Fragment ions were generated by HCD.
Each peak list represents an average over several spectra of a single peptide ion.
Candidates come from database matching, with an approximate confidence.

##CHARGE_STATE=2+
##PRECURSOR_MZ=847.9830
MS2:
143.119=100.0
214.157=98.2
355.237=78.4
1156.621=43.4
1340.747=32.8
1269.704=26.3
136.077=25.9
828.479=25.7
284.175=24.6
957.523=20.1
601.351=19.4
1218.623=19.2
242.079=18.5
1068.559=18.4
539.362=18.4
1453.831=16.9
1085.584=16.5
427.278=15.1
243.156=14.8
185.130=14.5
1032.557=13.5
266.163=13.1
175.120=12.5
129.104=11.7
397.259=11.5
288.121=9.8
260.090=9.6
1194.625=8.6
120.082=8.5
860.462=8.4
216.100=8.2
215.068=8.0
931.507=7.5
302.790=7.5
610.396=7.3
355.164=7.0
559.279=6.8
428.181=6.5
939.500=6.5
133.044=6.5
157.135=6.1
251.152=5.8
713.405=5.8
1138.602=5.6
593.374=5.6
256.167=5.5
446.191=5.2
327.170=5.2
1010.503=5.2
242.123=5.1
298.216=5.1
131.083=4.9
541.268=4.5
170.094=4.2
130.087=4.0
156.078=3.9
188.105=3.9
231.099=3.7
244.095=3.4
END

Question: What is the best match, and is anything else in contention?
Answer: (cam)-LAIALAQEGGIGFIHK
ID confidence: 0.99

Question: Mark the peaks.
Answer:
y2	284.175
y3	397.259
y5	601.351
y8	828.479
y9	957.523
y10	1085.584
y11	1156.621
y12	1269.704
y13	1340.747
y14	1453.831
b3	355.237
b5	539.362
b6	610.396
y1-18	129.104
y1-17	130.087
y2-18	266.163
y10-17	1068.559
y11-18	1138.602
a1	143.119
a2	214.157
int AI-28	157.135
int AI	185.130
int EGG	244.095
int IH	251.152
int AIA	256.167
int IAL	298.216
immonium F	120.082

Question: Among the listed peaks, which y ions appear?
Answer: y2, y3, y5, y8, y9, y10, y11, y12, y13 and y14.